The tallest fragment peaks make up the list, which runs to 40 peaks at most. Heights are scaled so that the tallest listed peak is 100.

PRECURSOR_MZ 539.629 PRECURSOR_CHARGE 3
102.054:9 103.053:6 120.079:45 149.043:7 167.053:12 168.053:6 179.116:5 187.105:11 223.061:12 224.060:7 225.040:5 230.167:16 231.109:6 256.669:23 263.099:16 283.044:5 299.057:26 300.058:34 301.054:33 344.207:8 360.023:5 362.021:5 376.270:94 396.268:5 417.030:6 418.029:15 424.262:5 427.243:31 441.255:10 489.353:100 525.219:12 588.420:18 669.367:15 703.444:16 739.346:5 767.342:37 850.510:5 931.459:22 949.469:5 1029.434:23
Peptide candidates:
- [TMT6plex]-NT[Phospho]IEFDVLK[TMT6plex]: 0.99
PTMs: a TMT 6/10/11-plex tag on the N-terminus, phosphorylation on T2 and a TMT 6/10/11-plex tag on K9 | Elemental formula: C65[13C]8H120N13[15N]2O23P | Monoisotopic mass: 1615.8628 Da | Intensity explained: 65% | Bonds covered: 7 of 8 | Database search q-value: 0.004 | Protein match: UPF0297 protein CA_C1679 (CA_C1679, Q97IG2) | Residues: 8-16 | Taxon: Clostridium acetobutylicum | Precursor neutral mass: 1615.865 Da | Cleavage: one end was not made by the enzyme
Ions assigned:
102.054:9 [imm E] 103.053:6 [?] 120.079:45 [imm F] 149.043:7 [?] 167.053:12 [?] 168.053:6 [?] 179.116:5 [?] 187.105:11 [?] 223.061:12 [?] 224.060:7 [?] 225.040:5 [?] 230.167:16 [tag ion] 231.109:6 [?] 256.669:23 [?] 263.099:16 [int FD] 283.044:5 [?] 299.057:26 [?] 300.058:34 [?] 301.054:33 [?] 344.207:8 [b1] 360.023:5 [?] 362.021:5 [?] 376.270:94 [y1] 396.268:5 [?] 417.030:6 [?] 418.029:15 [?] 424.262:5 [?] 427.243:31 [b2-H3PO4] 441.255:10 [?] 489.353:100 [y2] 525.219:12 [b2] 588.420:18 [y3] 669.367:15 [b4-H3PO4] 703.444:16 [y4] 739.346:5 [a4] 767.342:37 [b4] 850.510:5 [y5] 931.459:22 [b6-H3PO4] 949.469:5 [?] 1029.434:23 [b6]

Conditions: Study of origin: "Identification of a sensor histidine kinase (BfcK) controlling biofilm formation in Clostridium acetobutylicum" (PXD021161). The biological source of the sample is Clostridium acetobutylicum. The sample: medium: P2 fermentation medium. Protein cleavage by trypsin. Spectra were recorded on Q Exactive using HCD fragmentation.